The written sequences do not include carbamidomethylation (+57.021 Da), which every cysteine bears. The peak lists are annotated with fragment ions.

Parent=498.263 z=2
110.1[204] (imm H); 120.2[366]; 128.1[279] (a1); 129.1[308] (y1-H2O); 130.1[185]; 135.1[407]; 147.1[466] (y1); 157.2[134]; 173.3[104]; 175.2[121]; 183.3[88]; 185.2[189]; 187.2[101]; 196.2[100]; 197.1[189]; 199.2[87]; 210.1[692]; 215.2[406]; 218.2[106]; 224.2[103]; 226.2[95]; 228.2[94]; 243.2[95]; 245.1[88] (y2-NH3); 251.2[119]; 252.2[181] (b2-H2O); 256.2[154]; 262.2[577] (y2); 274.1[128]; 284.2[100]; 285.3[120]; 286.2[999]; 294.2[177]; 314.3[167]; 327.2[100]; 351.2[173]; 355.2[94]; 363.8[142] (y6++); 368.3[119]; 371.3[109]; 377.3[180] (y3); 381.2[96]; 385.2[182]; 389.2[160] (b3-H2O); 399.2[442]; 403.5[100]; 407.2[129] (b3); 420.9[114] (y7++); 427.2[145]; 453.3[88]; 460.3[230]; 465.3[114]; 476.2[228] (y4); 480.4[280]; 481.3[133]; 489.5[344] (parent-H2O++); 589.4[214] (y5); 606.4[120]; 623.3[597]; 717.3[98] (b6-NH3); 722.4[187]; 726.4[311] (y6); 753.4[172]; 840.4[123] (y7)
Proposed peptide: (+42.01)-LNHLVDDK
How sure: likely, 80%
Also possible: DGTVYAITR - unlikely, 5%
Precursor neutral mass: 994.511 Da

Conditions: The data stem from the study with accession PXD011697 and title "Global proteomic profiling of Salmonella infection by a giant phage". In terms of species, the sample is from Salmonella phage SPN3US. The sample: material: cells; medium: M9CA medium with glucose. Digestion: trypsin. Instrument used: Orbitrap Fusion Lumos. Fragments were measured at unit resolution, so match them within 0.5 m/z.